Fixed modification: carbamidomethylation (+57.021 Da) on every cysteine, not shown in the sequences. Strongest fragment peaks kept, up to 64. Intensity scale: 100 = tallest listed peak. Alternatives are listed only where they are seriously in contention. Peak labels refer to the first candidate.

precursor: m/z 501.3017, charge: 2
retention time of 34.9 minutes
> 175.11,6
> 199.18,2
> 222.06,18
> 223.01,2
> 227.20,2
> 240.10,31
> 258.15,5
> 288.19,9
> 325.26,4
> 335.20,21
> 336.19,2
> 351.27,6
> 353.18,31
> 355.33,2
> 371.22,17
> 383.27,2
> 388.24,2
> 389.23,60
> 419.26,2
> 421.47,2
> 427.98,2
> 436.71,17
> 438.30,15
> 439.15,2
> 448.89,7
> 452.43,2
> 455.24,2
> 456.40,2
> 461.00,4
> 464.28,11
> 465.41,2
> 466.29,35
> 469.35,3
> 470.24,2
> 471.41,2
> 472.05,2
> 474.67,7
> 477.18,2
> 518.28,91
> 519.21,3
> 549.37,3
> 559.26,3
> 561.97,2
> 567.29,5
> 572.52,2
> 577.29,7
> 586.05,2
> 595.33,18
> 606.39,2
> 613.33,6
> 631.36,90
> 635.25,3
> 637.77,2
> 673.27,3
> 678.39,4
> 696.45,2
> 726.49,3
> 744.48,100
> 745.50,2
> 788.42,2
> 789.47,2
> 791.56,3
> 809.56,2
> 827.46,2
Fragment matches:
175.11	y1
288.19	y2
389.23	y3
518.28	y4
631.36	y5
744.48	y6
436.71	y7++
258.15	b2
371.22	b3
726.49	y6-H2O
240.10	b2-H2O
353.18	b3-H2O
466.29	b4-H2O
595.33	b5-H2O
696.45	b6-H2O
809.56	b7-H2O
519.21	y4 13C
745.50	y6 13C
First choice: EKLLETLR
Confidence in the match: 99%
Other possibilities: n/a
Modifications: none; Mass error: -2.8 ppm; Explained intensity: 74%; Cleavages seen: 7 of 7; Measured neutral mass: 1000.589 Da; Order not shown by the fragments: none

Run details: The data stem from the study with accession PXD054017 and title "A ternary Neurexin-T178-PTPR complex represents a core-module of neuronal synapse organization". Species listed for the study: Mus musculus and Rattus norvegicus. Sample conditions: material: brain membrane fraction; genotype: NRX3 knockout; treatment: affinity purification with anti-NRX3; method: Orbitrap Elite, CID top10. Protease used: trypsin. Fragmentation | CID. Fragment tolerance: 0.5 m/z.